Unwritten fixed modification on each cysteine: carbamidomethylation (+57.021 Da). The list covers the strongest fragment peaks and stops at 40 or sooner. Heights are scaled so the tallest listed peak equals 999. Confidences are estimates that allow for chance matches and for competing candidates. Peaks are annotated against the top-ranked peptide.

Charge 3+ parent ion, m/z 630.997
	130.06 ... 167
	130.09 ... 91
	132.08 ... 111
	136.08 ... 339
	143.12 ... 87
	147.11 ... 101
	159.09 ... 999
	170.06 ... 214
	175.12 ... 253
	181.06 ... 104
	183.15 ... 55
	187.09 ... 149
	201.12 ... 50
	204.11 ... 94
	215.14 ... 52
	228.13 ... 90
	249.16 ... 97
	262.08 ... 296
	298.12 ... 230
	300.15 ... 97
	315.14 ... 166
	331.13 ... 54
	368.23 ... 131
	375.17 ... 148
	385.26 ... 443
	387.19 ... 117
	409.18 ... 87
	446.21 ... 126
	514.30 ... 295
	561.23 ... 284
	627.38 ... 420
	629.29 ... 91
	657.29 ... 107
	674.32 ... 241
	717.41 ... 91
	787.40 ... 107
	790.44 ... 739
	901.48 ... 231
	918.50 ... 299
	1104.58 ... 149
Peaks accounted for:
mz,ion
175.12,y1
385.26,y3
514.30,y4
627.38,y5
790.44,y6
918.50,y7
1104.58,y8
262.08,b2
375.17,b3
446.21,b4
561.23,b5
674.32,b6
787.40,b7
368.23,y3-NH3
901.48,y7-NH3
657.29,b6-NH3
300.15,int LAD
315.14,int WQ
136.08,Y immonium
159.09,W immonium
Proposed peptide: NM[Oxidation]LADIIWQYLEPIR - 99%
PTMs: oxidation on M2 | Monoisotopic mass: 1889.9710 Da | Explained intensity: 73% | Bond coverage: 12 of 14 | Observed mass: 1889.969 Da | Order not fixed by the main ion series: N1-M2, P13-I14

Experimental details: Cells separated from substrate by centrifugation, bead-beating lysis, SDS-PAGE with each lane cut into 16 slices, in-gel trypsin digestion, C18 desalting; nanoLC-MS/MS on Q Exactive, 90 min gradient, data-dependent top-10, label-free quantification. The sample: organism: SEM1b microbial consortium (Ruminiclostridium thermocellum, Coprothermobacter proteolyticus, Methanothermobacter thermautotrophicus and others); material: cells from culture; medium: spruce cellulose medium; time: 13 h. Digestion enzyme: trypsin. Run on Q Exactive, fragmented with HCD.